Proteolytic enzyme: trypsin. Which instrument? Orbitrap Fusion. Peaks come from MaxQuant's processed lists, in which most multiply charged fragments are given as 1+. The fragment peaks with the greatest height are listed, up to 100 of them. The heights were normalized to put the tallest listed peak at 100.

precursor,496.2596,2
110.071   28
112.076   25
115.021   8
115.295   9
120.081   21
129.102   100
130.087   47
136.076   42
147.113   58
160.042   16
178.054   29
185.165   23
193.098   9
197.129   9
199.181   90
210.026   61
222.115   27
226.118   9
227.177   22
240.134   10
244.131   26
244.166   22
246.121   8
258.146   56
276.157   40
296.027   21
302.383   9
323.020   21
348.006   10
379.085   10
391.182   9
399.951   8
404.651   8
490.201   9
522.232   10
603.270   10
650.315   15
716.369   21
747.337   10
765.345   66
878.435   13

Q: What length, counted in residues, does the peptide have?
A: It contains 8 residues.

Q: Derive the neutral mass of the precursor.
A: The m/z less the proton mass (1.00728), all multiplied by 2, is 990.505 Da.

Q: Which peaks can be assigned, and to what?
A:
y1	147.11
y2	276.16
y3	391.18
y4	522.23
y5	650.32
y6	765.35
y7	878.44
b2	227.18
b6	716.37
y1-18	129.10
y1-17	130.09
y2-18	258.15
y6-18	747.34
a2	199.18
DK internal	244.13
DKMD internal	490.20

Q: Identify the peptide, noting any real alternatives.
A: LLDKMDEK
ID confidence: 99%

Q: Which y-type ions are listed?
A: y1, y2, y3, y4, y5, y6 and y7.

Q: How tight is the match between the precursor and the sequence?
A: Referenced to the computed m/z of 496.2601, the error is -0.9 ppm.